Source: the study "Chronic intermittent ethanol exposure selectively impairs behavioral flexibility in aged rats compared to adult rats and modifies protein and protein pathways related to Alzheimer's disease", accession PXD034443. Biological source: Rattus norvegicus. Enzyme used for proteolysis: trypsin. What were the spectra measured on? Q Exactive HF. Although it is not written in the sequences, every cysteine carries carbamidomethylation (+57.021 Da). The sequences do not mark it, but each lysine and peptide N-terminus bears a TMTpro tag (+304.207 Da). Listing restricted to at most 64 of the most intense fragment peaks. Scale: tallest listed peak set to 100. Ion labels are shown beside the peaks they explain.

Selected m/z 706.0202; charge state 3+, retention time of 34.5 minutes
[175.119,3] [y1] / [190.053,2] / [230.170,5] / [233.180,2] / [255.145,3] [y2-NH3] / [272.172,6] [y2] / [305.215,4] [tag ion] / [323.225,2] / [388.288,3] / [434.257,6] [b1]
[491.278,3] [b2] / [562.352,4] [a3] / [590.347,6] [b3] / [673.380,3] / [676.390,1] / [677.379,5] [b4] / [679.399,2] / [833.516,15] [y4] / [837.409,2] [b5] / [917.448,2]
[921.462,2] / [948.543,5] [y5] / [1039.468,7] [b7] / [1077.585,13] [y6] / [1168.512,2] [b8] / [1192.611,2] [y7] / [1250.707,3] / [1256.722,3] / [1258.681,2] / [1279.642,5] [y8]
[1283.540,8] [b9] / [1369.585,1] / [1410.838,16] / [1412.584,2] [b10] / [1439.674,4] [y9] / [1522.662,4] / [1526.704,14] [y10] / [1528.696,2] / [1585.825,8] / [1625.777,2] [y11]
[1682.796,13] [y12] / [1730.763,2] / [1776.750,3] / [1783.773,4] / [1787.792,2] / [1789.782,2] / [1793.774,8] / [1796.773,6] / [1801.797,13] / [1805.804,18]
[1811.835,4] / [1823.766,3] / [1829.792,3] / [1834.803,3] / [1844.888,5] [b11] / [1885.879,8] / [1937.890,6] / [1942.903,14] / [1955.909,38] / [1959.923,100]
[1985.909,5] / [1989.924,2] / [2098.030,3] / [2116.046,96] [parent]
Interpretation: EGVSCSDEDEKPR
Posterior probability: 0.99
Modified residues: only the fixed ones | Calculated monoisotopic mass: 2115.0399 Da | Precursor error: -0.6 ppm | Share of listed intensity explained: 43% | Backbone bonds with an ion: 12 of 12 | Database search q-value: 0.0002 | From protein: BRCA2-interacting transcriptional repressor EMSY (Emsy, A0A8I6AMY7) | Residues: 154-166 | Protein's organism: Rattus norvegicus | Neutral mass: 2115.039 Da | Order taken from the database: none